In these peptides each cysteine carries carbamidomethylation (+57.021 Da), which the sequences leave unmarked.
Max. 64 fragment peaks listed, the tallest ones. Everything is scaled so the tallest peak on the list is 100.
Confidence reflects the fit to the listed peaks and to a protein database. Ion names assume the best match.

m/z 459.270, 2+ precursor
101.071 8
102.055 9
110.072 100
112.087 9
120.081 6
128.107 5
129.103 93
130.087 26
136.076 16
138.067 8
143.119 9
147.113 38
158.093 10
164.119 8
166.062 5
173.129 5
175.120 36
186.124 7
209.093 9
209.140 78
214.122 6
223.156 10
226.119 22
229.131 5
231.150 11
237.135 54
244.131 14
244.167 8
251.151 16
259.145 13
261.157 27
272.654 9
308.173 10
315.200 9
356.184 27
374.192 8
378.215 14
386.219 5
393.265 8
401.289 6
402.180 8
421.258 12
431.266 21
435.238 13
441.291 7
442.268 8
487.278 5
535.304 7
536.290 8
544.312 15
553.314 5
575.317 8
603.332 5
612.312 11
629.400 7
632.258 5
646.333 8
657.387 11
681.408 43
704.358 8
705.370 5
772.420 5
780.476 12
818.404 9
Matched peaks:
110.072 → Imm-H
129.103 → y1-H2O
130.087 → y1-NH3
147.113 → y1
209.140 → a2
223.156 → int HL-CO
237.135 → b2
244.131 → y2-NH3
251.151 → int HL
261.157 → y2
272.654 → b5(2+)
308.173 → int HLG
356.184 → b3-H2O
374.192 → b3
386.219 → b7(2+)
421.258 → int HLGI
431.266 → y4
487.278 → b4
657.387 → b6
681.408 → y6
780.476 → y7
Plausible peptides:
1. HVHLGINK (confidence 99%)
Formula: C41H68N14O10; Intensity explained: 61%; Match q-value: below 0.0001; Observed mass: 916.525 Da

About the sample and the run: The sample derives from Bombyx mori. The sample: material: whole animal; time: pupa, day 3 post-pupation; stage: pupa. The digestion used trypsin. Which instrument and fragmentation? Orbitrap Exploris 480 and HCD.